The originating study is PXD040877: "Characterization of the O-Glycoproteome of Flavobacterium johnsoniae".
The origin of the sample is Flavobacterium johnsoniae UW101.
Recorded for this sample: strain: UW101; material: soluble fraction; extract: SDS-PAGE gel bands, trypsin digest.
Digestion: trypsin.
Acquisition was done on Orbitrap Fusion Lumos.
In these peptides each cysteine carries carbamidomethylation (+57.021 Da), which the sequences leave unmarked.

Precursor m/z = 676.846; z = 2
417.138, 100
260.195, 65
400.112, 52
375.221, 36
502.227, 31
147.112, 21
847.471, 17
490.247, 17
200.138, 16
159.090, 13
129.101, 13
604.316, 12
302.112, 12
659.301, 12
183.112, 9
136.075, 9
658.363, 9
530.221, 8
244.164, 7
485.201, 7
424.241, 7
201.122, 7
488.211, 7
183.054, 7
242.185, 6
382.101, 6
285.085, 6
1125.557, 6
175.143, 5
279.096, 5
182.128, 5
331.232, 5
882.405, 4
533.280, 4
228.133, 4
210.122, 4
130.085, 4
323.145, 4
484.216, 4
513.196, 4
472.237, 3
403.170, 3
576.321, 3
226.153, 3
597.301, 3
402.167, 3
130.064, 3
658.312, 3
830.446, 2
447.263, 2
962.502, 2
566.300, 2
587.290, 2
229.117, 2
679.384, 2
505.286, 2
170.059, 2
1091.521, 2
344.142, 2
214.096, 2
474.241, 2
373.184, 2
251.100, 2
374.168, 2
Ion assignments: y1-H2O at 129.101; y1-NH3 at 130.085; Imm-Y at 136.075; y1 at 147.112; a2 at 200.138; b2-H2O at 210.122; y2-H2O at 226.153; b2 at 228.133; y2 at 244.164; int NHA at 323.145; b3-H2O at 373.184; b3-NH3 at 374.168; y8²⁺ at 424.241; b4-H2O at 488.211; int PAINH at 533.280; y5 at 566.300; int PAINHA at 604.316; y6 at 679.384; y8-NH3 at 830.446; y8 at 847.471; y9 at 962.502; b10-H2O at 1091.521; y10 at 1125.557
Sequences that fit:
1. QVYDPAINHAPK: secure
Monoisotopic mass: 1351.6884 Da | Cleavages seen: 7 of 11 | Protein's organism: Flavobacterium johnsoniae | Measured neutral mass: 1351.677 Da | Order not fixed by the main ion series: Q1-V2, P5-A6, N8-A10